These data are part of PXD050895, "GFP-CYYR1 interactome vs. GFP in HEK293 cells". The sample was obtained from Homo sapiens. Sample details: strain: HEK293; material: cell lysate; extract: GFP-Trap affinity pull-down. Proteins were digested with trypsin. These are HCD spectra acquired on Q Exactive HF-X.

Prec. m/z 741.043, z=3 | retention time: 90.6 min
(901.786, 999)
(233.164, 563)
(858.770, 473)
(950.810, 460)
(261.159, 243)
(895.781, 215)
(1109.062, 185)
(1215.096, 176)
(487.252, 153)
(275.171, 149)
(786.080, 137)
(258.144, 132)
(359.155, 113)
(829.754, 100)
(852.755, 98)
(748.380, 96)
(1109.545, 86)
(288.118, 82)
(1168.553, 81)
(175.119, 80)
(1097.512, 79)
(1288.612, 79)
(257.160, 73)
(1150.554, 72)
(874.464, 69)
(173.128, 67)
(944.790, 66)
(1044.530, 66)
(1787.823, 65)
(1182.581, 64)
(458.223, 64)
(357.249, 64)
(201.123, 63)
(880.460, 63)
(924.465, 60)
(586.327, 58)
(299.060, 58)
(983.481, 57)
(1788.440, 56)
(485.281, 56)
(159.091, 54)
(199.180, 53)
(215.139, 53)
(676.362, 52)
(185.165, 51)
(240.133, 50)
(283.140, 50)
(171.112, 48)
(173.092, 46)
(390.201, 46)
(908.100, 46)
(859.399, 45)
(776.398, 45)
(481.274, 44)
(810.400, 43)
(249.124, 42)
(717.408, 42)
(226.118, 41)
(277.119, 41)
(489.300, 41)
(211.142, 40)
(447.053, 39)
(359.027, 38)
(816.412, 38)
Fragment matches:
y5+ 489.300
y7+ 717.408
y8+ 880.460
y9+ 983.481
y10+ 1097.512
y11+ 1168.553
b2+ 173.092
b3+ 288.118
b4+ 359.155
b5+ 458.223
y2-NH3+ 201.123
y11-H2O+ 1150.554
Putative peptide: ATDAVGPQLSLANCYEVLSAAK
Confidence: probable
Molecular formula: C96H157N25O33S; Theoretical neutral mass: 2220.1096 Da; Explained intensity: 11%; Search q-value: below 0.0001; Protein: Kelch repeat and BTB domain-containing protein 11 (KBTBD11, O94819); Organism: Homo sapiens